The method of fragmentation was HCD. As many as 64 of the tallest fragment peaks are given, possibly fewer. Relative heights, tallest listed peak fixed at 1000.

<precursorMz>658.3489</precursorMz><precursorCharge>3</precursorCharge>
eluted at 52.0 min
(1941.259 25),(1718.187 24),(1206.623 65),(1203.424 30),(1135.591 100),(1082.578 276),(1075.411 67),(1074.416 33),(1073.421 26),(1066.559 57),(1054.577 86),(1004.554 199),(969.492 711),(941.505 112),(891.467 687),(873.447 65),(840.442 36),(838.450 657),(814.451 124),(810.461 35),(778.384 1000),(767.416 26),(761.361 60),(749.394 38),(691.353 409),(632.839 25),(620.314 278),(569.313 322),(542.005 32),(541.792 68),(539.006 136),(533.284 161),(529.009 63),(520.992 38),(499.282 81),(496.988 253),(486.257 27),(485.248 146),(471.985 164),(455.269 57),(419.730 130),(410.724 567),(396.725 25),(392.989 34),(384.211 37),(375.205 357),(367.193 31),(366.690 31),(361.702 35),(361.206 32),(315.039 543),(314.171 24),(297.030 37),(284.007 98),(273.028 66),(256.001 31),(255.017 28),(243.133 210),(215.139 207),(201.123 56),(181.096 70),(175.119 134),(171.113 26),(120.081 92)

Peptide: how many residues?
It has 18 residues.

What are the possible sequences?
RNIANPTAMLLSASNMLR, probability 99%

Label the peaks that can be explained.
y1 175.119
internal LS 201.123
b7-H2O++ 375.205
b7++ 384.211
b8-H2O++ 410.724
b8++ 419.730
b4 455.269
b9++ 485.248
y4 533.284
b10++ 541.792
b5 569.313
y5 620.314
b12-H2O++ 632.839
y6 691.353
b7-H2O 749.394
y7-NH3 761.361
b7 767.416
y7 778.384
b8 838.450
y8-H2O 873.447
y8 891.467
b9 969.492
y9 1004.554
a10 1054.577
b10 1082.578
y10 1135.591
y11 1206.623

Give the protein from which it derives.
Isocitrate dehydrogenase [NAD] subunit beta, mitochondrial (IDH3B, O43837), residues 317 to 334.